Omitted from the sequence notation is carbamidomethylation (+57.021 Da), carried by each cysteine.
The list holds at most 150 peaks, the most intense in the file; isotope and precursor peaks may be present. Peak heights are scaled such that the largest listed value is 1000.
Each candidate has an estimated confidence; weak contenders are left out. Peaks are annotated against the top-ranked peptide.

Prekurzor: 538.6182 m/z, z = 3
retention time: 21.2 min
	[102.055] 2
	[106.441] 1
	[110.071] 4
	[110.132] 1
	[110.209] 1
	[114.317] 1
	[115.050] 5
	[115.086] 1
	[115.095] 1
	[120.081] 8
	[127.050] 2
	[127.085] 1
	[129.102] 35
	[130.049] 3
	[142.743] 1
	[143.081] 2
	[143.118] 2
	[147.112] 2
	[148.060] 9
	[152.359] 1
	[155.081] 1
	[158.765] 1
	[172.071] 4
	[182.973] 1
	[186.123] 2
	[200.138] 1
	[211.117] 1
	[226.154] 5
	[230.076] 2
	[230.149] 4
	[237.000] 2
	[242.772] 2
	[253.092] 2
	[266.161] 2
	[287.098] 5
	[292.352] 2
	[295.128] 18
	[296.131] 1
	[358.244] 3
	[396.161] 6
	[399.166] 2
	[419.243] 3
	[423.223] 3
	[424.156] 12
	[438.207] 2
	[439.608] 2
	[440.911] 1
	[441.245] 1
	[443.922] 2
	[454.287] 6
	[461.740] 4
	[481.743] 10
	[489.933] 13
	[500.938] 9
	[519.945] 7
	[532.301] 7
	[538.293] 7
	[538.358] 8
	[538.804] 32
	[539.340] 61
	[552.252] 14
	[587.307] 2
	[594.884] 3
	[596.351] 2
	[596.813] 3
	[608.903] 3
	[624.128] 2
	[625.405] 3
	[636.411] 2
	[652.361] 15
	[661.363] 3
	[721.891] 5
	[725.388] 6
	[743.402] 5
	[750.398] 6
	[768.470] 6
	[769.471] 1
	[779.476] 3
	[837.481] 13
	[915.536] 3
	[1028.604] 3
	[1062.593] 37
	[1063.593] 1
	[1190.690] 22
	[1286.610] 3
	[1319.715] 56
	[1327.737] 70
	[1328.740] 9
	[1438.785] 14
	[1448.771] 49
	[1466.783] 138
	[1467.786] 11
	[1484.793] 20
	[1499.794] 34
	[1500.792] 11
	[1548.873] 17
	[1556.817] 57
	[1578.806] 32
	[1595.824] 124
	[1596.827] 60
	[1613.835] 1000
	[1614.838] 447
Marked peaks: y1 +E (148.060) | y2 +F (295.128) | y3 +K (423.223) | y5 +KT (652.361) | y7 +GK (837.481) | y7^2 (419.243) | y9 +PQ (1062.593) | y10 +K (1190.690) | y11 +H (1327.737) | y12^2 +D (721.891) | y13 +G (1499.794) | y13^2 (750.398) | y14 +G (1556.817) | b2 +GG (115.050) | b3 +G (172.071) | b4 +D (287.098) | b5 +H (424.156) | b6 +K (552.252) | b10^2 (481.743) | b13 +KTK (1319.715) | b14 +F (1466.783) | y1-H2O (130.049) | b12-H2O^2 (587.307) | b14-H2O (1448.771) | b14-NH3^2 (725.388) | a5 (396.161) | a14 (1438.785) | precursor (1613.835) | internal GGD (230.076) | internal KKT (358.244) | internal GDHK (438.207) | immonium E (102.055) | immonium H (110.071) | immonium F (120.081) | y2 isotope (296.131) | y9 isotope (1063.593) | y11 isotope (1328.740) | b14 isotope (1467.786) | y13 isotope (1500.792) | precursor isotope (1614.838)
Leading candidate: GGGDHKPQGKKTKFE
Confidence: confident
Chemical formula: C70H112N22O22 | Theoretical neutral mass: 1612.8322 Da | Cleavages seen: 11 of 14 | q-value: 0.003 | From protein: Nucleolin (NCL, P19338) | Protein positions: 696-710 | Organism: Homo sapiens | Precursor neutral mass: 1612.833 Da

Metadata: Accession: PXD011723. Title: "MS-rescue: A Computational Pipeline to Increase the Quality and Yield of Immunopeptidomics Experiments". Derived from Homo sapiens. Immunopeptidomics of the Jurkat T-cell leukemia line, in which HLA class I peptides were isolated after cell lysis with different detergents at concentrations above or below their critical micelle concentration. The data serve to test a computational pipeline that refines peptide-spectrum assignment using the HLA allele binding specificities of the cell line. Detergent lysis, W6/32 anti-HLA class I immunoprecipitation, acid elution, reversed-phase prefractionation pooled into two fractions (odd/even), nano-UPLC-MS/MS on Orbitrap Fusion Lumos, unspecific cleavage, label-free. Sample details: strain: Jurkat; material: cells; health: T-cell acute lymphoblastic leukemia; treatment: lysis with Triton X-100; dose: 0.113% (w/v); detergent concentration: high relative to critical micelle concentration; extract: HLA class I immunoprecipitation (W6/32); fraction: pooled odd fractions. Peptides analyzed as is, no protease digest. Mass spectrometer used: Orbitrap Fusion Lumos.